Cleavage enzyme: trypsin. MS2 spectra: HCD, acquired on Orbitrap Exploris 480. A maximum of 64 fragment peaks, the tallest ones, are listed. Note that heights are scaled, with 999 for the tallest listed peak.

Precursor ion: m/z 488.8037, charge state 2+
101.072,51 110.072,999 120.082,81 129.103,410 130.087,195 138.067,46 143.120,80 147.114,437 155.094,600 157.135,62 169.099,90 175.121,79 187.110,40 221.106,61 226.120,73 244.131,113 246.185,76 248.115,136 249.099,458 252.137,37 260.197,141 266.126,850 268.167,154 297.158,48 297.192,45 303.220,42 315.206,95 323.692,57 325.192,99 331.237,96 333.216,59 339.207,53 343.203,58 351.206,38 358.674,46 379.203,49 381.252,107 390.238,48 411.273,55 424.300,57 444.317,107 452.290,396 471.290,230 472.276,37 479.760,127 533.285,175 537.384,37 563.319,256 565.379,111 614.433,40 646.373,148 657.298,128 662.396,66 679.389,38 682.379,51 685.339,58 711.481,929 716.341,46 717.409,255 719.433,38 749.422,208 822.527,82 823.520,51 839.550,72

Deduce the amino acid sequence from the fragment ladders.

Given a precursor m/z of 488.8037 and a charge of 2+, the neutral mass equals 975.593 Da.

y ions read from the C-terminal end; the starting point is water plus a proton (19.018):
y1 147.114: +128.096 = K
y2 260.197: +113.083 = L/I
y3 331.237: +71.040 = A
y4 444.317: +113.080 = L/I
y6 614.433: +170.116 = possibly A + V, or G + L/I
y7 711.481: +97.048 = P
y8 839.550: +128.069 = Q
From the final y ion to the full peptide (MH+): 137.05 = H

Stepping through the b ions from the N-terminus, beginning from a proton (1.007):
b2 266.126: +265.119 = possibly H + Q
b(n) 533.285: +267.159 = a stretch that the mass alone does not identify
b(n) 646.373: +113.088 = L/I
b(n) 717.409: +71.036 = A
Final b -> MH+ less water: 241.18 = possibly K + L/I

That gives HQP(170.116 Da)LALK; these steps do not settle the rest. I and L are not distinguished.

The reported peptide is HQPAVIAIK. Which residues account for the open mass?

AV weighs 170.106, for the gap of 170.116.
Its calculated mass is 975.587 Da, and the precursor gives 975.593.

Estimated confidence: high, 99%
Fragment assignments:
- imm. H, 110.07
- y7, 711.48
- b2, 266.13
- b2-17, 249.10
- y1, 147.11
- y1-18, 129.10
- PAVIA internal, 452.29
- b7, 717.41
- y1-17, 130.09
- b5, 533.29
- PAV internal, 268.17
- b6, 646.37
- y2, 260.20
- b2-18, 248.12
- PAVIAI internal, 565.38
- y4, 444.32
- PAVI internal, 381.25
- y3, 331.24
- PA internal, 169.10
- y8-17, 822.53
- QP internal, 226.12
- y8, 839.55
- b6^2, 323.69
- imm. Q, 101.07
- QPA internal, 297.16
- y6, 614.43